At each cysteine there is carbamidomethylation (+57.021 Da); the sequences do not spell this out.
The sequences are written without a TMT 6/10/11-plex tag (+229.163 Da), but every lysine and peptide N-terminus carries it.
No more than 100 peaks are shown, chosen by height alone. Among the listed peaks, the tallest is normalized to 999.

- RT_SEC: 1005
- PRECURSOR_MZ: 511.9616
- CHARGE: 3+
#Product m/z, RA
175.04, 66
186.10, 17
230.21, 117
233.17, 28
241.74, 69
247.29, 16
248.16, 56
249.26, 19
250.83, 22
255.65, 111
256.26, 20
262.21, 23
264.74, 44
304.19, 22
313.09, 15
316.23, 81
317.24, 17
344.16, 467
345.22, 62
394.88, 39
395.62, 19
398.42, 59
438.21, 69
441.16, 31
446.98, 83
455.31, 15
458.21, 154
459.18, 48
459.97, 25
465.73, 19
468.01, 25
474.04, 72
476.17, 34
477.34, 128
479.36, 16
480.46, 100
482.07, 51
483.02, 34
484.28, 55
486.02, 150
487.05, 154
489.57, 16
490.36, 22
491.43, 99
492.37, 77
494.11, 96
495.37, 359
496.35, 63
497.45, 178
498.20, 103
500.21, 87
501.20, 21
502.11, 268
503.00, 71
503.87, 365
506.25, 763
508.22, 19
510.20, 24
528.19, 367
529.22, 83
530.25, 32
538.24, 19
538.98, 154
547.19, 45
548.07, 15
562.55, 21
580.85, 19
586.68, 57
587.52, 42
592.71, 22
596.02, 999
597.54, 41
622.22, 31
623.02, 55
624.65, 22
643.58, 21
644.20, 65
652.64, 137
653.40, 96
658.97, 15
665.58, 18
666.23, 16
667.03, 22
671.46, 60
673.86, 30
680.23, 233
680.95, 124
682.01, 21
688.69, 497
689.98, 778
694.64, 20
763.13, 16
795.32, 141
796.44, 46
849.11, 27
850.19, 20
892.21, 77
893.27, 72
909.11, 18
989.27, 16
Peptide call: NPSPPPTRPVSR
Probability correct: 99%
Modifications: only the fixed ones
Chemical formula: C64[13C]4H113N20[15N]O19
Mass error: +0.2 ppm
Share of listed intensity explained: 41%
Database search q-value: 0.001
Protein: CDKN1A interacting zinc finger protein 1 (Ciz1, Q8VEH2)
Protein's organism: Mus musculus
Observed mass: 1532.863 Da
Order not fixed by the main ion series: P2-S3, P4-R8, P9-V10
Peak assignments: 175.04 y1 | 262.21 y2 | 316.23 a1 | 344.16 b1 | 458.21 y4 | 459.18 y4 iso1 | 500.21 a3 | 503.87 y9++ | 506.25 prec-H2O+++ | 528.19 b3 | 529.22 b3 iso1 | 538.98 b8++ | 596.02 y11++ | 680.23 b11++ | 795.32 y7-NH3 | 796.44 y7-NH3 iso1

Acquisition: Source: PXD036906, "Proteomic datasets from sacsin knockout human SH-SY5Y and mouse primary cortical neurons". The sample was taken from Mus musculus. Proteolysis: trypsin. MS2 fragmentation method: CID. The fragment scans are low resolution (about ±0.5 m/z).